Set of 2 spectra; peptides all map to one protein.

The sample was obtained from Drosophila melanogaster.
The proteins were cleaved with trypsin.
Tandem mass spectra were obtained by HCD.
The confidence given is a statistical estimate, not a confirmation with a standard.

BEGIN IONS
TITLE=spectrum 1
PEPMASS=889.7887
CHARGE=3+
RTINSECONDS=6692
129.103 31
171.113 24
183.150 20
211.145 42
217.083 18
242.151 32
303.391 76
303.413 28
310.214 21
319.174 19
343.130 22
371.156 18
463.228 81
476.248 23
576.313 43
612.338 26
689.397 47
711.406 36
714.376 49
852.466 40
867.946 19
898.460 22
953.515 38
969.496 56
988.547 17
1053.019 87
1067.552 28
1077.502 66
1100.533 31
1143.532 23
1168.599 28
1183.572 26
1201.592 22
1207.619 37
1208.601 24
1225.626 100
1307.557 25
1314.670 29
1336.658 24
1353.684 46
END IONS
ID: RILGC(cam)NPSAMTLQGTNTYLLGSGSR (confident)
Assignments: 319.17 [y3 +GSR] | 463.23 [y5 +GS] | 576.31 [y6 +L] | 689.40 [y7 +L] | 852.47 [y8 +Y] | 953.52 [y9 +T] | 1067.55 [y10 +N] | 1168.60 [y11 +T] | 1225.63 [y12 +G] | 1353.68 [y13 +Q] | 714.38 [b6] | 898.46 [b8 +PS] | 969.50 [b9 +A] | 1100.53 [b10 +M] | 1201.59 [b11 +T] | 1314.67 [b12 +L] | 1207.62 [y12-H2O] | 1208.60 [y12-NH3] | 1336.66 [y13-NH3] | 476.25 [b9-H2O²⁺] | 1183.57 [b11-H2O] | 171.11 [internal LG] | 242.15 [internal LQ]

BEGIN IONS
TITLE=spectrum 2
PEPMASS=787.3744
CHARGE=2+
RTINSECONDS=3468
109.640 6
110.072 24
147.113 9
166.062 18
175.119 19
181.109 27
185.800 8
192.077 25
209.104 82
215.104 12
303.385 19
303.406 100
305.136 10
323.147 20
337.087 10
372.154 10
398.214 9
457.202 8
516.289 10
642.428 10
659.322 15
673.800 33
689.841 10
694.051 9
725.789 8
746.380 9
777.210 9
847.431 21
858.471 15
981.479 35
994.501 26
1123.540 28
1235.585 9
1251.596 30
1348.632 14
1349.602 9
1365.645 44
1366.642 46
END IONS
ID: AHNQEFTTEGANVR (confident)
Assignments: 175.12 [y1 +R] | 516.29 [y5] | 746.38 [y7 +TE] | 847.43 [y8 +T] | 994.50 [y9 +F] | 1123.54 [y10 +E] | 1251.60 [y11 +Q] | 1365.65 [y12 +N] | 209.10 [b2 +AH] | 323.15 [b3 +N] | 305.14 [b3-H2O] | 181.11 [a2] | 372.15 [internal NQE] | 110.07 [imm H] | 1366.64 [y12 iso1]

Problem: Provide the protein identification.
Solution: Beta-lactamase-like protein 2 homolog (CG12375, Q9VLS9).

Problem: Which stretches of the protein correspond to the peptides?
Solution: RILGCNPSAMTLQGTNTYLLGSGSR (16-40), AHNQEFTTEGANVR (125-138).

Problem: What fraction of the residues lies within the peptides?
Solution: The sequence coverage is 39 of 292 residues, equal to 13%.